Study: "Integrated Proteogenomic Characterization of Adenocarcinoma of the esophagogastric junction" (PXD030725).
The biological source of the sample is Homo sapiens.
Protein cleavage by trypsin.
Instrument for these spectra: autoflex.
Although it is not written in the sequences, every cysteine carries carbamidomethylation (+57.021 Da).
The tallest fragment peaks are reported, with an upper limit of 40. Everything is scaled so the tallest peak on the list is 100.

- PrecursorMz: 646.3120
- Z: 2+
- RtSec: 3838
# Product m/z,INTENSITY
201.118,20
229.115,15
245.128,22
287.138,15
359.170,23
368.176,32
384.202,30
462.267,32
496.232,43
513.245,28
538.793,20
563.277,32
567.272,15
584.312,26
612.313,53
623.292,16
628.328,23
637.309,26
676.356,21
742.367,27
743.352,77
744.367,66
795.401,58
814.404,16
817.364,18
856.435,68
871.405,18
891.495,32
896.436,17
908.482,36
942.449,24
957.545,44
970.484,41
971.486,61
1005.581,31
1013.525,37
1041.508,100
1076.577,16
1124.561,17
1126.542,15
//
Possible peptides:
1. VEFVHMLNATM (0.99)
PTMs: none; Theoretical neutral mass: 1290.6101 Da; Explained intensity: 47%; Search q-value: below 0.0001; Protein match: Serine--tRNA ligase, cytoplasmic (SARS1, P49591); Location: 420-430; Species: Homo sapiens; Observed mass: 1290.609 Da
Assigned peaks: 817.364 [y7+] | 229.115 [b2+] | 612.313 [b5+] | 743.352 [b6+] | 856.435 [b7+] | 970.484 [b8+] | 1041.508 [b9+] | 1124.561 [b10-H2O+] | 563.277 [b10-NH3++] | 1013.525 [a9+] | 637.309 [precursor-H2O++] | 368.176 [internal-VHM] | 384.202 [internal-FVH] | 496.232 [internal-HMLN] | 513.245 [internal-EFVH]